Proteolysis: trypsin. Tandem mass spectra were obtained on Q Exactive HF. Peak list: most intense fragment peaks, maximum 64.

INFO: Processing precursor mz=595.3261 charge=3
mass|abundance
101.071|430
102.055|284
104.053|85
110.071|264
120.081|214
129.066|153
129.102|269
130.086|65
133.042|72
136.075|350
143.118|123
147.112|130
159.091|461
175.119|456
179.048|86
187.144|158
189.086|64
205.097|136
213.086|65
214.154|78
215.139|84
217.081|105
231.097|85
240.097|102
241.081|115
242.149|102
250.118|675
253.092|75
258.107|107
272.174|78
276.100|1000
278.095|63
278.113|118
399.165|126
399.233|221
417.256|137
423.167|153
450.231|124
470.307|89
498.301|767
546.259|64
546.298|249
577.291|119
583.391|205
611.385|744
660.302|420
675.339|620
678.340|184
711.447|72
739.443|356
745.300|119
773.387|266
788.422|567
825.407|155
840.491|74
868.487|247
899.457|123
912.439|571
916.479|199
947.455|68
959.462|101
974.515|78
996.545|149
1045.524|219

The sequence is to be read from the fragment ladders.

Taking the precursor at m/z 595.3261 with its charge of 3+, we get a neutral mass of 1782.956 Da.

y-ion series, C-terminus onward, starting at 19.018 (water plus a proton):
y1 175.119: +156.101 = R
y3 417.256: +242.137 = perhaps E + L/I, or K + N (order unknown)
y4 546.298: +129.042 = E
y5 675.339: +129.041 = E
y6 788.422: +113.083 = L/I
y7 916.479: +128.057 = Q
y8 1045.524: +129.045 = E
Difference between MH+ and the last y ion: 738.44 = a stretch of undetermined residues

From the N-terminus, the b series, with one proton (1.007) as its origin:
b 399.233: +398.226 = a stretch of undetermined residues
b 498.301: +99.068 = V
b 611.385: +113.084 = L/I
b 739.443: +128.058 = Q
b 868.487: +129.044 = E
b 996.545: +128.058 = Q

Putting the steps together: (398.226 Da)VLQEQLEE(242.137 Da)R. This is not a full sequence. L = Leu or Ile.

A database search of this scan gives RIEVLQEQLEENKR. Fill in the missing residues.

RIE weighs 398.228, for the gap of 398.226.
NK weighs 242.138, for the gap of 242.137.
Whole peptide: calculated 1782.959 Da, measured 1782.956.

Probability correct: 0.99
What each peak is:
Imm-Q 101.07
Imm-E 102.06
y1 175.12
b3 399.23
y3 417.26
y7-17(2+) 450.23
a4 470.31
b4 498.30
y4 546.30
a5 583.39
b5 611.39
y5 675.34
a6 711.45
b6 739.44
y6 788.42
a7 840.49
b7 868.49
y7-17 899.46
y7 916.48
b8 996.55
y8 1045.52